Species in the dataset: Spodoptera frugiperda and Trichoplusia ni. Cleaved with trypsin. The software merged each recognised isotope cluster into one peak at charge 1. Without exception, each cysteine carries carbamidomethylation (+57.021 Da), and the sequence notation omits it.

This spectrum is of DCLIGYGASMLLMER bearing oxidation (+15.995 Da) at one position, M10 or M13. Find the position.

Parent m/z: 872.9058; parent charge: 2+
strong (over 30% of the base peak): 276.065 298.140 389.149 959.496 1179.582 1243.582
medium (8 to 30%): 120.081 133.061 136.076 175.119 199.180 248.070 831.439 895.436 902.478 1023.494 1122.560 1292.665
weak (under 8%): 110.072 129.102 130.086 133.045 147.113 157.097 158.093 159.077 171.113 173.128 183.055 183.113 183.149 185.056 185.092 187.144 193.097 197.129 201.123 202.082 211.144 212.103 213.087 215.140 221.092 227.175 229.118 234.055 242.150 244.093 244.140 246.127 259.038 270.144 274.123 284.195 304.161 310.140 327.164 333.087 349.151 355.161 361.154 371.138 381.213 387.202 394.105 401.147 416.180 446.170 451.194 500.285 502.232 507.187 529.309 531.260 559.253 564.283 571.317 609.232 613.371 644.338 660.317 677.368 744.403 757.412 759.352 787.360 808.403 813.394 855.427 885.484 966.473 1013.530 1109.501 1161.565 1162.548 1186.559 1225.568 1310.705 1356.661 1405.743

The modification is on M13: DCLIGYGASMLLM[+15.9949]ER. What is seen for y3 at 451.194, y4 at 564.283 and y5 at 677.368 fits M13 and does not fit M10.

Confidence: 99%
Peak labels:
- imm. C(cam), 133.045
- imm. Y, 136.076
- y1-NH3, 158.093
- y1, 175.119
- a2, 248.070
- b2, 276.065
- int. LIG, 284.195
- y2, 304.161
- int. GYGA, 349.151
- a3, 361.154
- b3-H2O, 371.138
- b3, 389.149
- y3, 451.194
- y4-CH4SO, 500.285
- b4, 502.232
- a5, 531.260
- b5, 559.253
- y4, 564.283
- y5-CH4SO, 613.371
- y5, 677.368
- y6-CH4SO, 744.403
- y6, 808.403
- y7-CH4SO, 831.439
- y7, 895.436
- y8-CH4SO, 902.478
- y9-CH4SO, 959.496
- y8, 966.473
- y9, 1023.494
- y10-CH4SO, 1122.560
- y11-CH4SO, 1179.582
- y10, 1186.559
- y11-H2O, 1225.568
- y11, 1243.582
- y12-CH4SO, 1292.665
- y12, 1356.661
- y13-CH4SO, 1405.743